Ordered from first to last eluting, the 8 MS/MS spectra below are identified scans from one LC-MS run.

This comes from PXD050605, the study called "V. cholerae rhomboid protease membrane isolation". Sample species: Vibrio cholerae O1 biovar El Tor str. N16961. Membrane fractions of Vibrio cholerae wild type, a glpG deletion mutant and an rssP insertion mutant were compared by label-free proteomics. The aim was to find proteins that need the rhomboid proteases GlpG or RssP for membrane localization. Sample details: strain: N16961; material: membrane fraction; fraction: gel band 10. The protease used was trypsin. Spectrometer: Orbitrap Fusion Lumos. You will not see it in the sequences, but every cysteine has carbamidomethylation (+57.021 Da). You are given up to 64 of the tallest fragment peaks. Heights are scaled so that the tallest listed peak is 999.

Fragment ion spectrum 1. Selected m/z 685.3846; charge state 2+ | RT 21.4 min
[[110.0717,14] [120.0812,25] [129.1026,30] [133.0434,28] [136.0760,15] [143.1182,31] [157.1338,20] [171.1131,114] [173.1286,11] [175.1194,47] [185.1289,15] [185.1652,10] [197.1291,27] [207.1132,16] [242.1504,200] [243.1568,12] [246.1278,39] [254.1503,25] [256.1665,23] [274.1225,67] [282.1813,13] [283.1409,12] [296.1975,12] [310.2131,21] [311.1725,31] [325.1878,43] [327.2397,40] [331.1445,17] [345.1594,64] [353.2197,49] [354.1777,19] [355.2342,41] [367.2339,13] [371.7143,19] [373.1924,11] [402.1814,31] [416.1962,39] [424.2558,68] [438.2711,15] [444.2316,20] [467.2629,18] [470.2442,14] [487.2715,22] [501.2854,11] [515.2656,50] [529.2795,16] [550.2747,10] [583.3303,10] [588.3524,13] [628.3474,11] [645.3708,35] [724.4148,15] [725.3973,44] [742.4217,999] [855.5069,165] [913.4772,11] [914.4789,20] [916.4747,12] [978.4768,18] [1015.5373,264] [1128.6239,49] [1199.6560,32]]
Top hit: VAALCIPGGAALTR
Match probability: 0.99
Fragment matches:
[[110.0717,14][none] [120.0812,25][none] [129.1026,30][none] [133.0434,28][immonium C(cam)] [136.0760,15][none] [143.1182,31][a_2+] [157.1338,20][internal AL-CO] [171.1131,114][b_2+] [173.1286,11][none] [175.1194,47][y_1+] [185.1289,15][internal AL] [185.1652,10][none] [197.1291,27][none] [207.1132,16][none] [242.1504,200][b_3+] [243.1568,12][none] [246.1278,39][internal LC-CO] [254.1503,25][none] [256.1665,23][internal AAL] [274.1225,67][internal LC] [282.1813,13][none] [283.1409,12][internal PGGA] [296.1975,12][none] [310.2131,21][none] [311.1725,31][none] [325.1878,43][internal IPGG] [327.2397,40][a_4+] [331.1445,17][none] [345.1594,64][internal ALC] [353.2197,49][none] [354.1777,19][internal PGGAA] [355.2342,41][b_4+] [367.2339,13][none] [371.7143,19][y_8++] [373.1924,11][none] [402.1814,31][none] [416.1962,39][internal AALC] [424.2558,68][none] [438.2711,15][none] [444.2316,20][none] [467.2629,18][internal PGGAAL] [470.2442,14][none] [487.2715,22][a_5+] [501.2854,11][none] [515.2656,50][b_5+] [529.2795,16][none] [550.2747,10][none] [583.3303,10][none] [588.3524,13][y_6+] [628.3474,11][b_6+] [645.3708,35][y_7+] [724.4148,15][y_8-H2O+] [725.3973,44][b_7+] [742.4217,999][y_8+] [855.5069,165][y_9+] [913.4772,11][none] [914.4789,20][none] [916.4747,12][none] [978.4768,18][none] [1015.5373,264][y_10+] [1128.6239,49][y_11+] [1199.6560,32][y_12+]]

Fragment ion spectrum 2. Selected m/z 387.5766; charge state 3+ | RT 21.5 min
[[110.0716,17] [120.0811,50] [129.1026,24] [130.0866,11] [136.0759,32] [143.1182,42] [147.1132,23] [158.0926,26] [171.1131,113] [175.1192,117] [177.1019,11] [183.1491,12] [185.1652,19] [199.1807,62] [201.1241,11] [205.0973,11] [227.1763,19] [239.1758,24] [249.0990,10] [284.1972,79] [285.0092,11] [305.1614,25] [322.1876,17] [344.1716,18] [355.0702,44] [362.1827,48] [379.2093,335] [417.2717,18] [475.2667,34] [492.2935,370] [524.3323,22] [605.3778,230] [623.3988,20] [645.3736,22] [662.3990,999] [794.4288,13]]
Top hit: IVDPLVHLVR
Match probability: 0.90
Fragment matches:
[[110.0716,17][immonium H] [120.0811,50][none] [129.1026,24][none] [130.0866,11][none] [136.0759,32][none] [143.1182,42][none] [147.1132,23][none] [158.0926,26][y_1-NH3+] [171.1131,113][none] [175.1192,117][y_1+] [177.1019,11][none] [183.1491,12][none] [185.1652,19][a_2+] [199.1807,62][none] [201.1241,11][none] [205.0973,11][none] [227.1763,19][none] [239.1758,24][none] [249.0990,10][none] [284.1972,79][none] [285.0092,11][none] [305.1614,25][none] [322.1876,17][none] [344.1716,18][none] [355.0702,44][none] [362.1827,48][none] [379.2093,335][none] [417.2717,18][y_7++] [475.2667,34][none] [492.2935,370][none] [524.3323,22][y_4+] [605.3778,230][none] [623.3988,20][y_5+] [645.3736,22][none] [662.3990,999][none] [794.4288,13][none]]
Looks chimeric with: IGLIGFR (2+), giving 171.1131 b_2+, 284.1972 b_3+, 322.1876 y_2+, 379.2093 y_3+, 492.2935 y_4+, 605.3778 y_5+, 662.3990 y_6+

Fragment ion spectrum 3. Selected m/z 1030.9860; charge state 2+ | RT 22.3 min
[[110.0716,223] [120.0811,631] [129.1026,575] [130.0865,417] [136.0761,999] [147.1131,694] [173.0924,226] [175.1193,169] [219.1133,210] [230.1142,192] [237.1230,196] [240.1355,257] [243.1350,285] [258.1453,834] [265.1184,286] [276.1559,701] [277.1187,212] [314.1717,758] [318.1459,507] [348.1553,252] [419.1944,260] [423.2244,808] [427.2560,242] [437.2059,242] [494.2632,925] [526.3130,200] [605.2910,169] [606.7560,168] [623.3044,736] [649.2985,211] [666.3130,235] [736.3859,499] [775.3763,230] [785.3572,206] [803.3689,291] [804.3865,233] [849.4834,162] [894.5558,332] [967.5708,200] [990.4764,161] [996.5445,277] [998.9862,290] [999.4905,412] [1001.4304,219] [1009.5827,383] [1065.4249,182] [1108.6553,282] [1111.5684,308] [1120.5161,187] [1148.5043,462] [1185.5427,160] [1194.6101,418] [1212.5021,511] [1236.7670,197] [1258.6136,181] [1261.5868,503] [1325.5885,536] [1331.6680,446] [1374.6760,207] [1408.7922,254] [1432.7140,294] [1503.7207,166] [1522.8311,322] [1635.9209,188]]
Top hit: ATYTQTHM(+15.99)DFIIEAFEK
Match probability: 0.99
Fragment matches:
[[110.0716,223][immonium H] [120.0811,631][immonium F] [129.1026,575][y_1-H2O+] [130.0865,417][y_1-NH3+] [136.0761,999][immonium Y] [147.1131,694][y_1+] [173.0924,226][b_2+] [175.1193,169][none] [219.1133,210][internal AF] [230.1142,192][internal TQ] [237.1230,196][internal TY-CO] [240.1355,257][none] [243.1350,285][internal IE] [258.1453,834][y_2-H2O+] [265.1184,286][internal TY] [276.1559,701][y_2+] [277.1187,212][internal FE] [314.1717,758][internal IEA] [318.1459,507][b_3-H2O+] [348.1553,252][internal EAF] [419.1944,260][b_4-H2O+] [423.2244,808][y_3+] [427.2560,242][internal IIEA] [437.2059,242][b_4+] [494.2632,925][y_4+] [526.3130,200][none] [605.2910,169][y_5-H2O+] [606.7560,168][b_10++] [623.3044,736][y_5+] [649.2985,211][none] [666.3130,235][b_6+] [736.3859,499][y_6+] [775.3763,230][a_7+] [785.3572,206][b_7-H2O+] [803.3689,291][b_7+] [804.3865,233][y_13-NH3++] [849.4834,162][y_7+] [894.5558,332][none] [967.5708,200][none] [990.4764,161][none] [996.5445,277][y_8+] [998.9862,290][precursor-CH4SO++] [999.4905,412][precursor-CH4SO++ 13C] [1001.4304,219][b_9-CH4SO+] [1009.5827,383][none] [1065.4249,182][b_9+] [1108.6553,282][none] [1111.5684,308][y_9+] [1120.5161,187][none] [1148.5043,462][b_10-CH4SO+] [1185.5427,160][none] [1194.6101,418][y_10-CH4SO+] [1212.5021,511][b_10+] [1236.7670,197][none] [1258.6136,181][y_10+] [1261.5868,503][b_11-CH4SO+] [1325.5885,536][b_11+] [1331.6680,446][y_11-CH4SO+] [1374.6760,207][b_12-CH4SO+] [1408.7922,254][none] [1432.7140,294][y_12-CH4SO+] [1503.7207,166][b_13-CH4SO+] [1522.8311,322][none] [1635.9209,188][none]]

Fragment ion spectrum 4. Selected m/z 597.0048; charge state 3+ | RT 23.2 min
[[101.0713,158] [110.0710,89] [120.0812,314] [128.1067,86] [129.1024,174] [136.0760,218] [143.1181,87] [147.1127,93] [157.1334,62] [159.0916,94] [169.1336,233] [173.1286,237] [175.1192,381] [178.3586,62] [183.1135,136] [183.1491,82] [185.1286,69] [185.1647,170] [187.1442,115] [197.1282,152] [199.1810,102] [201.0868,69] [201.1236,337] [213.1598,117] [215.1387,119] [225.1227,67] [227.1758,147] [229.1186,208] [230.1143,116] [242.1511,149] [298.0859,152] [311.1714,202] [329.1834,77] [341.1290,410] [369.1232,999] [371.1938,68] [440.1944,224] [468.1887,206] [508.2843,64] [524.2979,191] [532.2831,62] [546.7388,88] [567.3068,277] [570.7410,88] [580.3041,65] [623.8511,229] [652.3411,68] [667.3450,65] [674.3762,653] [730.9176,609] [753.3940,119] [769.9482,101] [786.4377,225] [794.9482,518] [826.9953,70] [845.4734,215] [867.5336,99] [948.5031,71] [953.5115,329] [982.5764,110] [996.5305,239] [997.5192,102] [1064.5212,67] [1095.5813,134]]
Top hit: VTQLTLSSMLAEAIRR
Match probability: 0.90
Fragment matches:
[[101.0713,158][immonium Q] [110.0710,89][none] [120.0812,314][none] [128.1067,86][none] [129.1024,174][none] [136.0760,218][none] [143.1181,87][none] [147.1127,93][none] [157.1334,62][none] [159.0916,94][none] [169.1336,233][none] [173.1286,237][a_2+] [175.1192,381][y_1+] [178.3586,62][none] [183.1135,136][b_2-H2O+] [183.1491,82][none] [185.1286,69][none] [185.1647,170][none] [187.1442,115][none] [197.1282,152][none] [199.1810,102][none] [201.0868,69][none] [201.1236,337][b_2+] [213.1598,117][none] [215.1387,119][none] [225.1227,67][none] [227.1758,147][none] [229.1186,208][none] [230.1143,116][none] [242.1511,149][none] [298.0859,152][none] [311.1714,202][b_3-H2O+] [329.1834,77][b_3+] [341.1290,410][none] [369.1232,999][none] [371.1938,68][none] [440.1944,224][none] [468.1887,206][none] [508.2843,64][none] [524.2979,191][none] [532.2831,62][none] [546.7388,88][none] [567.3068,277][y_10++] [570.7410,88][none] [580.3041,65][none] [623.8511,229][y_11++] [652.3411,68][none] [667.3450,65][none] [674.3762,653][y_12++] [730.9176,609][y_13++] [753.3940,119][none] [769.9482,101][none] [786.4377,225][y_14-NH3++] [794.9482,518][y_14++] [826.9953,70][none] [845.4734,215][y_15++] [867.5336,99][none] [948.5031,71][none] [953.5115,329][none] [982.5764,110][none] [996.5305,239][none] [997.5192,102][none] [1064.5212,67][none] [1095.5813,134][none]]

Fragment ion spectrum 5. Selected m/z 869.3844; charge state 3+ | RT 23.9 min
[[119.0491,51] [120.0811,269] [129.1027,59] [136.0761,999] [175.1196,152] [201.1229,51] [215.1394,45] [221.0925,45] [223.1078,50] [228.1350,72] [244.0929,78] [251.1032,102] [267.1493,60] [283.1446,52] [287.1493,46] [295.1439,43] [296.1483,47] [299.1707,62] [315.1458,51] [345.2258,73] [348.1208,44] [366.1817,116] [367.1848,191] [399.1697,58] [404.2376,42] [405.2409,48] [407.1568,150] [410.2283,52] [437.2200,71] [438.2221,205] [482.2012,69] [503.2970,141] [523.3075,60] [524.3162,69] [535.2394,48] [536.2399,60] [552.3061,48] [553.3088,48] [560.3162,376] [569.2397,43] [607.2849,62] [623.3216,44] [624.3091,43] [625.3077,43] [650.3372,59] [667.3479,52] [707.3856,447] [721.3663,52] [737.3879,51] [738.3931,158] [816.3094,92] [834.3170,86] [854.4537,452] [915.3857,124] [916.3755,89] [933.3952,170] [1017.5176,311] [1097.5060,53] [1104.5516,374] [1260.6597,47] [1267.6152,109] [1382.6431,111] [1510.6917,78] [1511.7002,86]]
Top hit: QWTTSDDVYGADYSYFFGGTGLR
Match probability: 0.99
Fragment matches:
[[119.0491,51][none] [120.0811,269][immonium F] [129.1027,59][none] [136.0761,999][immonium Y] [175.1196,152][y_1+] [201.1229,51][none] [215.1394,45][none] [221.0925,45][internal YG] [223.1078,50][internal YS-CO] [228.1350,72][none] [244.0929,78][internal GAD] [251.1032,102][internal YS] [267.1493,60][internal FF-CO] [283.1446,52][none] [287.1493,46][a_2+] [295.1439,43][internal FF] [296.1483,47][none] [299.1707,62][none] [315.1458,51][b_2+] [345.2258,73][y_3+] [348.1208,44][none] [366.1817,116][none] [367.1848,191][none] [399.1697,58][b_3-NH3+] [404.2376,42][none] [405.2409,48][none] [407.1568,150][internal YGAD] [410.2283,52][none] [437.2200,71][none] [438.2221,205][none] [482.2012,69][none] [503.2970,141][y_5+] [523.3075,60][none] [524.3162,69][none] [535.2394,48][none] [536.2399,60][none] [552.3061,48][none] [553.3088,48][none] [560.3162,376][y_6+] [569.2397,43][none] [607.2849,62][none] [623.3216,44][none] [624.3091,43][none] [625.3077,43][y_11-H2O++] [650.3372,59][none] [667.3479,52][none] [707.3856,447][y_7+] [721.3663,52][none] [737.3879,51][none] [738.3931,158][none] [816.3094,92][none] [834.3170,86][none] [854.4537,452][y_8+] [915.3857,124][b_8-H2O+] [916.3755,89][b_8-NH3+] [933.3952,170][b_8+] [1017.5176,311][y_9+] [1097.5060,53][none] [1104.5516,374][y_10+] [1260.6597,47][none] [1267.6152,109][y_11+] [1382.6431,111][y_12+] [1510.6917,78][y_14+] [1511.7002,86][y_14+ 13C]]

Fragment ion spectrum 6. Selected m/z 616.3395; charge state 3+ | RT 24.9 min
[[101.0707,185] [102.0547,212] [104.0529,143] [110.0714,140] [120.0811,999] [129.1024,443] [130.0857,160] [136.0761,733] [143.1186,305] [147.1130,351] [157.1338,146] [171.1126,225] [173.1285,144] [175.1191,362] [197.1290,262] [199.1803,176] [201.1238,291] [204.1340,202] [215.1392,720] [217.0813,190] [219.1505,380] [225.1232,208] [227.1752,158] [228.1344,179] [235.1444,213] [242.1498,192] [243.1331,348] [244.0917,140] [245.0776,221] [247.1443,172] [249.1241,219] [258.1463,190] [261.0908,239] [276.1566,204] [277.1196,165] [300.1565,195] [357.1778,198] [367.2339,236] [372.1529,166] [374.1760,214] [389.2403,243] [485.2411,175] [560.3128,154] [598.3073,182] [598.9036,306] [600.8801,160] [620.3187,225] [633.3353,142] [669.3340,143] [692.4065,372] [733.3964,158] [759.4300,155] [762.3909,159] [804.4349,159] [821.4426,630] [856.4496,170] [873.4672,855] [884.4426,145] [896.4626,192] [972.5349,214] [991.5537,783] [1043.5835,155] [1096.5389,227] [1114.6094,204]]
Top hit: FVMELIAAVNEQIIEK
Match probability: 0.99
Fragment matches:
[[101.0707,185][immonium Q] [102.0547,212][immonium E] [104.0529,143][immonium M] [110.0714,140][none] [120.0811,999][immonium F] [129.1024,443][y_1-H2O+] [130.0857,160][y_1-NH3+] [136.0761,733][none] [143.1186,305][none] [147.1130,351][y_1+] [157.1338,146][none] [171.1126,225][none] [173.1285,144][none] [175.1191,362][none] [197.1290,262][none] [199.1803,176][none] [201.1238,291][none] [204.1340,202][none] [215.1392,720][none] [217.0813,190][none] [219.1505,380][a_2+] [225.1232,208][none] [227.1752,158][none] [228.1344,179][none] [235.1444,213][none] [242.1498,192][internal AAV] [243.1331,348][none] [244.0917,140][none] [245.0776,221][none] [247.1443,172][b_2+] [249.1241,219][none] [258.1463,190][y_2-H2O+] [261.0908,239][none] [276.1566,204][y_2+] [277.1196,165][none] [300.1565,195][none] [357.1778,198][none] [367.2339,236][none] [372.1529,166][internal NEQ] [374.1760,214][internal MEL] [389.2403,243][y_3+] [485.2411,175][none] [560.3128,154][none] [598.3073,182][none] [598.9036,306][none] [600.8801,160][none] [620.3187,225][b_5+] [633.3353,142][none] [669.3340,143][none] [692.4065,372][none] [733.3964,158][b_6+] [759.4300,155][y_6+] [762.3909,159][none] [804.4349,159][b_7+] [821.4426,630][none] [856.4496,170][y_7-NH3+] [873.4672,855][y_7+] [884.4426,145][none] [896.4626,192][none] [972.5349,214][y_8+] [991.5537,783][none] [1043.5835,155][y_9+] [1096.5389,227][none] [1114.6094,204][y_10+]]

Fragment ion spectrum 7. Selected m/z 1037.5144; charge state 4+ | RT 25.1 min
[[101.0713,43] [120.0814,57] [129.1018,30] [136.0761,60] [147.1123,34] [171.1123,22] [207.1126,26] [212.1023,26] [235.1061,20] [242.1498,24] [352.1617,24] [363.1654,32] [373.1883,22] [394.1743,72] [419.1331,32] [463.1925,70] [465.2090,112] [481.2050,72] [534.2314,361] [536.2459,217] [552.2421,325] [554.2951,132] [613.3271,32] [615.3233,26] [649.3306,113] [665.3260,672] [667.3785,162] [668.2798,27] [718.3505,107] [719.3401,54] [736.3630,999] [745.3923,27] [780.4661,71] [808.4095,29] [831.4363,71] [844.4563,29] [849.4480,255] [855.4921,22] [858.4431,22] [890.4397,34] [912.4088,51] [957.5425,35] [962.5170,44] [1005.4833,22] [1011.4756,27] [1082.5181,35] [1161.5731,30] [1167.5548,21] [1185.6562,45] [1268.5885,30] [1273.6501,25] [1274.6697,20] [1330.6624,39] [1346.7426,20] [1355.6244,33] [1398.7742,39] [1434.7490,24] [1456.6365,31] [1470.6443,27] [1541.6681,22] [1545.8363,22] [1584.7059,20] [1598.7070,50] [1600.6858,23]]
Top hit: TGVNYFHIIDLGVADLVPFAGISYQSSDYNNYYFGVK
Match probability: 0.90
Fragment matches:
[[101.0713,43][immonium Q] [120.0814,57][immonium F] [129.1018,30][y_1-H2O+] [136.0761,60][immonium Y] [147.1123,34][y_1+] [171.1123,22][none] [207.1126,26][none] [212.1023,26][none] [235.1061,20][none] [242.1498,24][none] [352.1617,24][none] [363.1654,32][none] [373.1883,22][none] [394.1743,72][none] [419.1331,32][none] [463.1925,70][none] [465.2090,112][none] [481.2050,72][none] [534.2314,361][none] [536.2459,217][none] [552.2421,325][none] [554.2951,132][none] [613.3271,32][y_5+] [615.3233,26][none] [649.3306,113][none] [665.3260,672][none] [667.3785,162][none] [668.2798,27][none] [718.3505,107][none] [719.3401,54][none] [736.3630,999][none] [745.3923,27][none] [780.4661,71][none] [808.4095,29][b_15++] [831.4363,71][none] [844.4563,29][none] [849.4480,255][none] [855.4921,22][none] [858.4431,22][none] [890.4397,34][y_7+] [912.4088,51][none] [957.5425,35][none] [962.5170,44][none] [1005.4833,22][none] [1011.4756,27][none] [1082.5181,35][none] [1161.5731,30][none] [1167.5548,21][y_9+] [1185.6562,45][none] [1268.5885,30][none] [1273.6501,25][b_11+] [1274.6697,20][none] [1330.6624,39][b_12+] [1346.7426,20][none] [1355.6244,33][none] [1398.7742,39][none] [1434.7490,24][none] [1456.6365,31][y_12+] [1470.6443,27][none] [1541.6681,22][none] [1545.8363,22][none] [1584.7059,20][y_13+] [1598.7070,50][none] [1600.6858,23][none]]

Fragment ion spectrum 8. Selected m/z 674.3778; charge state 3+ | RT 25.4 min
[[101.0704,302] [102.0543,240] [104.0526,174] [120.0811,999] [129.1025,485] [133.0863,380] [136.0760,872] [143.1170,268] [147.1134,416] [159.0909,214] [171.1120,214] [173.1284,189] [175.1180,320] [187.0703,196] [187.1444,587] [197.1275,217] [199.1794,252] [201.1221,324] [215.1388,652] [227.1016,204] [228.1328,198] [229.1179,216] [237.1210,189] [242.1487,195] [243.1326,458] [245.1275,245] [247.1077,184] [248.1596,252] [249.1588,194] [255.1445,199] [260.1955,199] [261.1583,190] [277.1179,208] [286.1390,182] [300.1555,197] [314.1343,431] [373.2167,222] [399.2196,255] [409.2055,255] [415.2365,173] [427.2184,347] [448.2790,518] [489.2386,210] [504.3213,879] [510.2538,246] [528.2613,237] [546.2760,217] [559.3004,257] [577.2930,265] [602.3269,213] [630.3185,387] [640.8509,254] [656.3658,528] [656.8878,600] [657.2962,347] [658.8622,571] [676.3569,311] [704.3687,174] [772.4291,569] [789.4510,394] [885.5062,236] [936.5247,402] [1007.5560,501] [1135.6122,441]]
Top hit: WLANQPLEAILGLINEAR
Match probability: 0.90
Fragment matches:
[[101.0704,302][immonium Q] [102.0543,240][immonium E] [104.0526,174][none] [120.0811,999][none] [129.1025,485][none] [133.0863,380][none] [136.0760,872][none] [143.1170,268][none] [147.1134,416][none] [159.0909,214][immonium W] [171.1120,214][none] [173.1284,189][none] [175.1180,320][y_1+] [187.0703,196][none] [187.1444,587][none] [197.1275,217][none] [199.1794,252][none] [201.1221,324][none] [215.1388,652][none] [227.1016,204][none] [228.1328,198][none] [229.1179,216][none] [237.1210,189][none] [242.1487,195][none] [243.1326,458][none] [245.1275,245][y_4++] [247.1077,184][none] [248.1596,252][none] [249.1588,194][none] [255.1445,199][none] [260.1955,199][none] [261.1583,190][none] [277.1179,208][none] [286.1390,182][none] [300.1555,197][none] [314.1343,431][none] [373.2167,222][none] [399.2196,255][none] [409.2055,255][none] [415.2365,173][none] [427.2184,347][none] [448.2790,518][none] [489.2386,210][y_4+] [504.3213,879][none] [510.2538,246][none] [528.2613,237][none] [546.2760,217][none] [559.3004,257][none] [577.2930,265][none] [602.3269,213][y_5+] [630.3185,387][none] [640.8509,254][none] [656.3658,528][none] [656.8878,600][none] [657.2962,347][none] [658.8622,571][none] [676.3569,311][none] [704.3687,174][none] [772.4291,569][y_7+] [789.4510,394][none] [885.5062,236][y_8+] [936.5247,402][none] [1007.5560,501][none] [1135.6122,441][none]]